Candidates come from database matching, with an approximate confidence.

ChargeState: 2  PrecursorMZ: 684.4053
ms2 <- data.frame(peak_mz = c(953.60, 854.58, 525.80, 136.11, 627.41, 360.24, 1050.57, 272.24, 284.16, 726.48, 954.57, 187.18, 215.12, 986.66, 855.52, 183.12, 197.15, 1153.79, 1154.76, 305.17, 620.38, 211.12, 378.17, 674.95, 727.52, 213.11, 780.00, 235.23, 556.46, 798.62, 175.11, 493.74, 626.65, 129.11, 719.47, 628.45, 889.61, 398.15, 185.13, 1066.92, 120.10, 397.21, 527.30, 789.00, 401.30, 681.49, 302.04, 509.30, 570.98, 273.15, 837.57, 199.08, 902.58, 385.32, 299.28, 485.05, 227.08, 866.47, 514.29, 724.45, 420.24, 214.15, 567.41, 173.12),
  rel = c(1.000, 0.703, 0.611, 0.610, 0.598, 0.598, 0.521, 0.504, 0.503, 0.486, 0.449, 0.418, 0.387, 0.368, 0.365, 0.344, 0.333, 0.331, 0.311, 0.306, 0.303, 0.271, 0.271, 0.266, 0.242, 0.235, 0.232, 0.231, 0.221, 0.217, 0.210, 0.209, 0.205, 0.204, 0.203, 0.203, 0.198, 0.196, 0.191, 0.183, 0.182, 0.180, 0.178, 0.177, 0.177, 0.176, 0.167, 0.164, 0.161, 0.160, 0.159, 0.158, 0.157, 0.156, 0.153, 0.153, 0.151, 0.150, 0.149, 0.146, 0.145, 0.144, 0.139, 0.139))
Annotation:
175.11	y1+ +R
272.24	y2+ +P
385.32	y3+ +I
556.46	y5+ +NG
627.41	y6+ +A
726.48	y7+ +V
854.58	y8+ +Q
953.60	y9+ +V
1153.79	y11+ +SI
215.12	b2+ +IT
514.29	b5+ +SIV
197.15	b2-H2O+
284.16	b3-H2O+
397.21	b4-H2O+
724.45	b7-NH3+
187.18	a2+
628.45	y6+ M+1
727.52	y7+ M+1
855.52	y8+ M+1
954.57	y9+ M+1
Proposed sequence: ITSIVQVANGIPR - 99%
Mods: none; Chemical formula: C60H106N18O18; Theoretical neutral mass: 1366.7932 Da; Share of listed intensity explained: 42%; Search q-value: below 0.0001; From protein: Tsp1 domain TSP12 (Precursor),related protein (TGME49_279420, S8G720); Location: 774-786; Observed mass: 1366.796 Da; Residues whose order the peaks leave open: I1-T2, S3-I4, N9-G10

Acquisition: Origin (species): Toxoplasma gondii. Cryo-EM structures of the Toxoplasma gondii conoid complexes were determined and conoid proteins identified. Proteomics of isolated conoid preparations (gel-separated, pooled sections) supported protein identification; a single run is deposited. Enzyme: trypsin. Source instrument: Orbitrap Eclipse. Fragment tolerance: 0.5 m/z.